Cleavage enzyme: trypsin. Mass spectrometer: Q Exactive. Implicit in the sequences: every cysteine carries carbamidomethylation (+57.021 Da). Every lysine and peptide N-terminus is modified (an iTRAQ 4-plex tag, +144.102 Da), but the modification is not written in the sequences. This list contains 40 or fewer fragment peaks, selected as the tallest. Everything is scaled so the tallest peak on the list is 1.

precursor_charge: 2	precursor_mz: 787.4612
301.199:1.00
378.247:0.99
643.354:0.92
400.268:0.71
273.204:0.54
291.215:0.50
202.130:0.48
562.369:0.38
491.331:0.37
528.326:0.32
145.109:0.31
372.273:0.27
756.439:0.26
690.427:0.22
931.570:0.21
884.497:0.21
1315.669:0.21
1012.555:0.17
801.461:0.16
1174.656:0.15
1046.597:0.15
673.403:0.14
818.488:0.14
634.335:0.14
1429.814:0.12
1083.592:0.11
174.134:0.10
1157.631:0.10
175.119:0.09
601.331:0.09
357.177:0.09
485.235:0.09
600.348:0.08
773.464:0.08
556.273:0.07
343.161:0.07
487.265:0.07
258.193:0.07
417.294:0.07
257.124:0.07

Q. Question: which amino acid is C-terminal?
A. That is lysine (K).

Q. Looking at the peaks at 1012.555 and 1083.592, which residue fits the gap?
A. A difference of 71.037 is observed; it matches alanine (A), residue mass 71.037.

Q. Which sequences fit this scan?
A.
  GVVQDLQQAISK [0.99]

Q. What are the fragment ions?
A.
mz,ion
145.109,cleaved tag
174.134,a1
202.130,b1
257.124,int(QQ)
273.204,a2
291.215,y1
301.199,b2
343.161,int(VQD)
357.177,int(QDL)
372.273,a3
378.247,y2
400.268,b3
485.235,int(QDLQ)
491.331,y3
528.326,b4
562.369,y4
643.354,b5
673.403,y5-NH3
690.427,y5
756.439,b6
801.461,y6-NH3
818.488,y6
884.497,b7
931.570,y7
1012.555,b8
1046.597,y8
1083.592,b9
1157.631,y9-NH3
1174.656,y9